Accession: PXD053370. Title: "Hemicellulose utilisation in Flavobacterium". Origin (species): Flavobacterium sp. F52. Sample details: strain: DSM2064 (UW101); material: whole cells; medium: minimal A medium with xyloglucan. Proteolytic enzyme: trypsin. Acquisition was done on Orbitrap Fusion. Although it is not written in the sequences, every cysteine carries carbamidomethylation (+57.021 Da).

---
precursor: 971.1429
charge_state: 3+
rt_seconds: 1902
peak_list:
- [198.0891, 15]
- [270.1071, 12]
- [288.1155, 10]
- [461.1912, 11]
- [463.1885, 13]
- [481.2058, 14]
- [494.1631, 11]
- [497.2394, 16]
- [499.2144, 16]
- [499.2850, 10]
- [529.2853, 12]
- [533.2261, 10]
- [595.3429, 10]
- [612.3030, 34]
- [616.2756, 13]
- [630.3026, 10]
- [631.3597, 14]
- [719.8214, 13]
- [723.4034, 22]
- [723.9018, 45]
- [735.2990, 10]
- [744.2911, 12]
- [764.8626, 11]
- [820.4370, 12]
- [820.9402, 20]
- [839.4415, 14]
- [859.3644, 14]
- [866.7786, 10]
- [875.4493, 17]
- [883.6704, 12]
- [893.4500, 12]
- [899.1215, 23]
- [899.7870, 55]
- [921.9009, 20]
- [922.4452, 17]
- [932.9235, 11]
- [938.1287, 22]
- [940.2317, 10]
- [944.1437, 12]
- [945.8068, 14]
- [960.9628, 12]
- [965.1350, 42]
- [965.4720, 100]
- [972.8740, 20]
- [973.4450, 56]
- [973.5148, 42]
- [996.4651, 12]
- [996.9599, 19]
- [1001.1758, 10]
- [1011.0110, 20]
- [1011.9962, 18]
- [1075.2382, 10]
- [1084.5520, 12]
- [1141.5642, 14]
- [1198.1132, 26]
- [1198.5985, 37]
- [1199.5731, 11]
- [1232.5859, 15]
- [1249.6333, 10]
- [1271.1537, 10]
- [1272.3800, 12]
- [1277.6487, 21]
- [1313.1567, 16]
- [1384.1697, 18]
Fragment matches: 595.3429 is y5, 631.3597 is y11(2+), 723.4034 is y13(2+), 820.4370 is y15(2+), 1011.0110 is y18(2+), 1084.5520 is y19(2+), 1141.5642 is y20(2+), 1198.1132 is y21(2+), 899.1215 is y25(3+), 288.1155 is b3, 630.3026 is b7, 996.4651 is b19(2+), 1232.5859 is b23(2+), 270.1071 is b3-H2O, 499.2144 is b6-H2O, 612.3030 is b7-H2O, 965.1350 is p-H2O(3+), 965.4720 is p-NH3(3+), 461.1912 is internal EHGH, 820.9402 is y15(2+) M+1, 996.9599 is b19(2+) M+1
Potential peptides:
1) TDAAGTINFDEHGHPSNVKPLDFSITK	fairly high
Modified residues: none
Theoretical neutral mass: 2910.4148 Da
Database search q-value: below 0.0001
Residues whose order the peaks leave open: T1-D2, A4-T6, D10-H12, G13-H14, P15-S16, N17-K19, P20-D22, S24-K27